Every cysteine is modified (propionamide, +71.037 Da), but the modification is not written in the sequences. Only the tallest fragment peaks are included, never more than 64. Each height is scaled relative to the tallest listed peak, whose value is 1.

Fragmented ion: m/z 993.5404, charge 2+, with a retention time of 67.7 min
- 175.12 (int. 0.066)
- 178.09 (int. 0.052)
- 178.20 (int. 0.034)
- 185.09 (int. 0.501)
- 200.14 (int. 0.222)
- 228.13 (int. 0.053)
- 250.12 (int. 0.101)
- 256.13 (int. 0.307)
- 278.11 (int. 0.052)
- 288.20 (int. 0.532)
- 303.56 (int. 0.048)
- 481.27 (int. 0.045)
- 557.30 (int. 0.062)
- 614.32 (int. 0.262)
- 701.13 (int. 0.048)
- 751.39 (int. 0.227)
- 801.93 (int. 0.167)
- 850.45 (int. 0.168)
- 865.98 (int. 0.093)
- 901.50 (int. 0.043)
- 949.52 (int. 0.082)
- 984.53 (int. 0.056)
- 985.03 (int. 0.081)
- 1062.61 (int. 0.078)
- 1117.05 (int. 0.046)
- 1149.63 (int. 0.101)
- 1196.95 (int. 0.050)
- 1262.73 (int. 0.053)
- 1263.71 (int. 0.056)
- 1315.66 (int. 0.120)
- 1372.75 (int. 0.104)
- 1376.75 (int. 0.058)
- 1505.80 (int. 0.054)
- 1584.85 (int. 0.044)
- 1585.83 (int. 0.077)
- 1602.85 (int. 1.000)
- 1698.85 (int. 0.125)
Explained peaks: 175.12 (y1) | 185.09 (b2) | 200.14 (int AK) | 228.13 (a3) | 256.13 (b3) | 288.20 (y2) | 481.27 (b5) | 557.30 (y5) | 614.32 (y6) | 751.39 (y7) | 801.93 (y15 2+) | 850.45 (y8) | 865.98 (y16 2+) | 901.50 (y17 2+) | 949.52 (y9) | 984.53 (precursor-H2O 2+) | 985.03 (precursor-NH3 2+) | 1062.61 (y10) | 1149.63 (y11) | 1262.73 (y12) | 1372.75 (b13) | 1376.75 (y13) | 1505.80 (y14) | 1584.85 (y15-H2O) | 1585.83 (y15-NH3) | 1602.85 (y15) | 1698.85 (b17)
Suggested sequence: [+42.0106]-AAAKPENLSLVVHGPGDLR (99%)
Mods: acetylation on the N-terminus | Cleavages seen: 15 of 18 | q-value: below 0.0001 | Species: Bos taurus | Precursor neutral mass: 1985.066 Da | Residues the ladder does not order: A1-A2, P15-D17

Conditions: Biological source: Bos taurus. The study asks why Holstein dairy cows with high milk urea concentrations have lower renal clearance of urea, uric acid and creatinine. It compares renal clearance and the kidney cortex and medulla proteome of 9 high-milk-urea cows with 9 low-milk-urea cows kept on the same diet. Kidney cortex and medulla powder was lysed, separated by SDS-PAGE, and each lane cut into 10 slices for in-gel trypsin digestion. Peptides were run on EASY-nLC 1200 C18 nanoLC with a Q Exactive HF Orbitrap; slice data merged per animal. Experimental condition: strain: German Holstein; material: kidney cortex and medulla; medium: total mixed ration, 15% crude protein. Enzymatic digestion was performed using trypsin. Which instrument? Q Exactive HF.